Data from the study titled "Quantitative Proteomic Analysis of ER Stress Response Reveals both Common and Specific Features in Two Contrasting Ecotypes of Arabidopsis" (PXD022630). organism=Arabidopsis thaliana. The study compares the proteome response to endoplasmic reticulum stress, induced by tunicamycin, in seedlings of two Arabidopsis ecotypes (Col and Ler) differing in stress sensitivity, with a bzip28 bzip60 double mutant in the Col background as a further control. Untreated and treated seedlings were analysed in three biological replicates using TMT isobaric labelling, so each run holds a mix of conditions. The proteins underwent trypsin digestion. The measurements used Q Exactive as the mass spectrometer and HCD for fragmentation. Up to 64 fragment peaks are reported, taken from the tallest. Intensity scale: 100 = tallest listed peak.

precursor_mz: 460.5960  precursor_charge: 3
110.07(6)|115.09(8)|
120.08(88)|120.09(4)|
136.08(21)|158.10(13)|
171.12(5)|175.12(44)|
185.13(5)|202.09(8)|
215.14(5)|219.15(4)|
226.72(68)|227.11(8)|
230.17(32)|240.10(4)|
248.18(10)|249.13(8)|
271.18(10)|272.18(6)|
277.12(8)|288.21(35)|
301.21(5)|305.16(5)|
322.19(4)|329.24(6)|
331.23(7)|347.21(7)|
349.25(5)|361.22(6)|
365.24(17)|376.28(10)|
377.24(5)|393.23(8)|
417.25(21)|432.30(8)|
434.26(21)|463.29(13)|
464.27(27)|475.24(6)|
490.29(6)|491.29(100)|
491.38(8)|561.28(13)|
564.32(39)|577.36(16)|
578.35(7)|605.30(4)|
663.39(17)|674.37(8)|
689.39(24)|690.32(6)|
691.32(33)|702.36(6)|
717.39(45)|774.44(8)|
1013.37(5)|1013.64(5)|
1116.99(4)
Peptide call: [TMT6plex]-FGGPEVFELR - very high
Modified residues: a TMT 6/10/11-plex tag on the N-terminus
Formula: C62[13C]4H99N14[15N]O17
Annotated peaks:
ion	m/z
imm. F	120.08
y1-NH3	158.10
y1	175.12
int. PE	227.11
cleaved tag	230.17
int. FE-CO	249.13
y2-NH3	271.18
int. FE	277.12
y2	288.21
a1	349.25
b1	377.24
y3	417.25
b2	434.26
a3	463.29
b3	491.29
y4	564.32
y5	663.39
a5	689.39
b5	717.39